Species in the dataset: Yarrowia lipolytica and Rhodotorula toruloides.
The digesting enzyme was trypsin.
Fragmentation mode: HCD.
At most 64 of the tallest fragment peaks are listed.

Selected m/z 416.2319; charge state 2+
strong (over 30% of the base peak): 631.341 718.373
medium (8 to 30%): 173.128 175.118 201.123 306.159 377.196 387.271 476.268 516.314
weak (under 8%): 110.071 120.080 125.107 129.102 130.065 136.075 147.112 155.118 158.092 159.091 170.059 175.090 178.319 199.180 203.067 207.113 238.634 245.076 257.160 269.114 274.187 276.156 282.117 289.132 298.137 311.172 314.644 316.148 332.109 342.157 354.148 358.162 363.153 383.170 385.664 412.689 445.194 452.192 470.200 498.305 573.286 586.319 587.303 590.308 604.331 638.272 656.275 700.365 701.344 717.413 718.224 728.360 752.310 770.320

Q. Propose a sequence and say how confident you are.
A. LSDELVR - confident, 99%

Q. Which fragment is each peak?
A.
175.118 y1 +R
274.187 y2 +V
387.271 y3 +L
516.314 y4 +E
631.341 y5 +D
718.373 y6 +S
201.123 b2 +LS
316.148 b3 +D
445.194 b4 +E
158.092 y1-17
257.160 y2-17
498.305 y4-18
700.365 y6-18
701.344 y6-17
298.137 b3-18
173.128 a2
203.067 int(SD)
245.076 int(DE)
332.109 int(SDE)
358.162 int(DEL)
Probably mixed in: SGHTSWNVAMR [z=3] - y2 306.159, y3 377.196, b4 383.170, b5 470.200, y4 476.268, y5 590.308, b6 656.275, b7 770.320